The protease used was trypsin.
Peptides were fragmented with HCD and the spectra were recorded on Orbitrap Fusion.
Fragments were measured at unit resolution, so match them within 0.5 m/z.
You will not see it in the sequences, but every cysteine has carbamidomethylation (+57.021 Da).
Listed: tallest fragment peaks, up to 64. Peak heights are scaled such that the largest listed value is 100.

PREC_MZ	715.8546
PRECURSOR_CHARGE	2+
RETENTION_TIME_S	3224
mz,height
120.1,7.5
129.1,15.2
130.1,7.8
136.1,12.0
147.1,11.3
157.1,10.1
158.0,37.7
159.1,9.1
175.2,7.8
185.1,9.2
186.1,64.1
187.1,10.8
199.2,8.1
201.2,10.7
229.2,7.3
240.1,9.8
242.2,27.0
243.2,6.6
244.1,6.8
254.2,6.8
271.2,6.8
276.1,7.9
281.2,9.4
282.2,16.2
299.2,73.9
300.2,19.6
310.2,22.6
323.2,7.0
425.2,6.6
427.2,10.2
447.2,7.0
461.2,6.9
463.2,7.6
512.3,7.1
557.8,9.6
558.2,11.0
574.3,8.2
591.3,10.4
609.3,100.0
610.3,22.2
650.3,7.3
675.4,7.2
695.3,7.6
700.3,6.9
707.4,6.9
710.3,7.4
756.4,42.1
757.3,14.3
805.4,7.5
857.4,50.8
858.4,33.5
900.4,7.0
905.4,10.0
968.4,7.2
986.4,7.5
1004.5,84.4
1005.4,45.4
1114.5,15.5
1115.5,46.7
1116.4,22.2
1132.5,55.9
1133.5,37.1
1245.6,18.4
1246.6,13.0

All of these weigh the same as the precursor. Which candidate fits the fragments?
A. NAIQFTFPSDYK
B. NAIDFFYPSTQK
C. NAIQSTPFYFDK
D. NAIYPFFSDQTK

NAIQFTFPSDYK, listed as A. b and y ions matched: 15 for A, 7 for B, 7 for C and 5 for D.

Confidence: confident
Fragment matches: 120.1 (imm. F); 129.1 (y1-H2O); 136.1 (imm. Y); 147.1 (y1); 158.0 (a2); 186.1 (b2); 271.2 (a3); 281.2 (b3-H2O); 282.2 (b3-NH3); 299.2 (b3); 310.2 (y2); 425.2 (y3); 427.2 (b4); 512.3 (y4); 557.8 (y9-H2O^2); 574.3 (b5); 591.3 (y5-H2O); 609.3 (y5); 610.3 (y5+i); 675.4 (b6); 756.4 (y6); 757.3 (y6+i); 805.4 (b7-NH3); 857.4 (y7); 858.4 (y7+i); 986.4 (y8-H2O); 1004.5 (y8); 1005.4 (y8+i); 1114.5 (y9-H2O); 1132.5 (y9); 1133.5 (y9+i); 1245.6 (y10); 1246.6 (y10+i)